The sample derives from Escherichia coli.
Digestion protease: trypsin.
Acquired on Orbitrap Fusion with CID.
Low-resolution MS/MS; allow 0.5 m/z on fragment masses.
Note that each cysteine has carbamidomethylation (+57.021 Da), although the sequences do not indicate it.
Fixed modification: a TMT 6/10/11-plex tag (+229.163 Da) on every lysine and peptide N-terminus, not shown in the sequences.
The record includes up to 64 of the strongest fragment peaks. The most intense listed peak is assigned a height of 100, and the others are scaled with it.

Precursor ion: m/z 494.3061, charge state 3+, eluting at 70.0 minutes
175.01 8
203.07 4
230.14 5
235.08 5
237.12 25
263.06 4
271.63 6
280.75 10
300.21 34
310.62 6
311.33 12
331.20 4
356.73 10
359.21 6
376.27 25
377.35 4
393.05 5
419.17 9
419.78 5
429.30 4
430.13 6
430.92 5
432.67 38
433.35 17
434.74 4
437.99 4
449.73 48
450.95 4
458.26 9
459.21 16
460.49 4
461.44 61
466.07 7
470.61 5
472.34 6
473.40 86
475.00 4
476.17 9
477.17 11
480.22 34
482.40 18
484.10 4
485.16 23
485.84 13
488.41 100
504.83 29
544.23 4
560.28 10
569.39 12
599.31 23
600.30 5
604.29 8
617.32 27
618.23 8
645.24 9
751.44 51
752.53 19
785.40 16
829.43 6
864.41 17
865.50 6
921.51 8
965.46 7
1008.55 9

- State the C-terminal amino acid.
  K, lysine.

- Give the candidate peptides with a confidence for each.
  - FVAGFIGSPK | 99%

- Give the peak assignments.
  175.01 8 n/a
203.07 4 n/a
230.14 5 n/a
235.08 5 n/a
237.12 25 y_2++
263.06 4 n/a
271.63 6 n/a
280.75 10 y_3++
300.21 34 n/a
310.62 6 n/a
311.33 12 n/a
331.20 4 n/a
356.73 10 y_5-H2O++
359.21 6 y_1-NH3
376.27 25 y_1
377.35 4 n/a
393.05 5 n/a
419.17 9 n/a
419.78 5 n/a
429.30 4 n/a
430.13 6 n/a
430.92 5 n/a
432.67 38 b_6++
433.35 17 n/a
434.74 4 n/a
437.99 4 n/a
449.73 48 n/a
450.95 4 n/a
458.26 9 b_2-H2O
459.21 16 n/a
460.49 4 n/a
461.44 61 b_7++
466.07 7 n/a
470.61 5 n/a
472.34 6 n/a
473.40 86 y_2
475.00 4 n/a
476.17 9 b_2
477.17 11 n/a
480.22 34 n/a
482.40 18 n/a
484.10 4 n/a
485.16 23 n/a
485.84 13 n/a
488.41 100 precursor-H2O+++
504.83 29 b_8++
544.23 4 n/a
560.28 10 y_3
569.39 12 n/a
599.31 23 y_4-H2O
600.30 5 y_4-H2O iso1
604.29 8 b_4
617.32 27 y_4
618.23 8 y_4 iso1
645.24 9 n/a
751.44 51 b_5
752.53 19 b_5 iso1
785.40 16 n/a
829.43 6 n/a
864.41 17 b_6
865.50 6 b_6 iso1
921.51 8 b_7
965.46 7 n/a
1008.55 9 b_8

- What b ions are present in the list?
  b2, b4, b5, b6, b7 and b8.